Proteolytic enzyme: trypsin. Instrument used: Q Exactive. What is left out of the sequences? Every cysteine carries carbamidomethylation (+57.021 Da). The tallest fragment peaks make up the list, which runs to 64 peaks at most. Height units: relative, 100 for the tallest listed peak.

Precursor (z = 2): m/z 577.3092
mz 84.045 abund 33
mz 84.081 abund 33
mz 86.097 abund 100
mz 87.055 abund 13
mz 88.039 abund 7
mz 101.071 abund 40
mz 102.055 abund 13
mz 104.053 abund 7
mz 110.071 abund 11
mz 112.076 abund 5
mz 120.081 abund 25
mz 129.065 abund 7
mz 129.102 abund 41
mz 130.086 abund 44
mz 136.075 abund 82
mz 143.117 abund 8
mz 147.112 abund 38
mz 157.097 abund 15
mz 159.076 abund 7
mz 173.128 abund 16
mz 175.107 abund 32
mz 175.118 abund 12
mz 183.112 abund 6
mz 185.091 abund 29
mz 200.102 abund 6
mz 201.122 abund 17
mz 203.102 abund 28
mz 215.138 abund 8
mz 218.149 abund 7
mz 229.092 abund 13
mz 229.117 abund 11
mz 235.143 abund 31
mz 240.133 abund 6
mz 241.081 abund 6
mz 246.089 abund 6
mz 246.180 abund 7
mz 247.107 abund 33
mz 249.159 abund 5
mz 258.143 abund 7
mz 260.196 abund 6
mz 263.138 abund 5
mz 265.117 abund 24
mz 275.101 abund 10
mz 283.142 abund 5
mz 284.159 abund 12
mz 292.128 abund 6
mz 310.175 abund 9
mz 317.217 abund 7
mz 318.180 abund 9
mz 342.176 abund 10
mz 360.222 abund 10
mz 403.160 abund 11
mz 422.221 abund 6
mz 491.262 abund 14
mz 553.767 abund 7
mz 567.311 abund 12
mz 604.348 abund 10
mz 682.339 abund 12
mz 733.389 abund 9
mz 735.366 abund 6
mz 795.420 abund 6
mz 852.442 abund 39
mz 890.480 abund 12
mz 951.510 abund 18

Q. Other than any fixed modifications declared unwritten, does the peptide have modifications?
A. None.

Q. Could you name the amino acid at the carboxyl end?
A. That is lysine (K).

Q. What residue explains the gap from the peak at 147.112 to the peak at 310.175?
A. A residue mass of 163.063, that of tyrosine (Y), matches the observed gap of 163.063.

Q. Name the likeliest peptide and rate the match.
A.
* TTVGIDGSLYK (confidence 99%)

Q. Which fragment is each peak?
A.
- imm L/I, 86.097
- imm Y, 136.075
- y1-17, 130.086
- y1-18, 129.102
- y8, 852.442
- y1, 147.112
- imm K-17, 84.081
- a2, 175.107
- b2-18, 185.091
- b2, 203.102
- y9, 951.510
- int(TV), 201.122
- int(TV-28), 173.128
- int(VG), 157.097
- y5, 567.311
- y6, 682.339
- y5^2+, 284.159
- int(ID), 229.117
- y2, 310.175
- imm D, 88.039
- int(TVG), 258.143
- int(TVG-18), 240.133
- int(TV-18), 183.112
- y7, 795.420

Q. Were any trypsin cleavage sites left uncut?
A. No site was missed.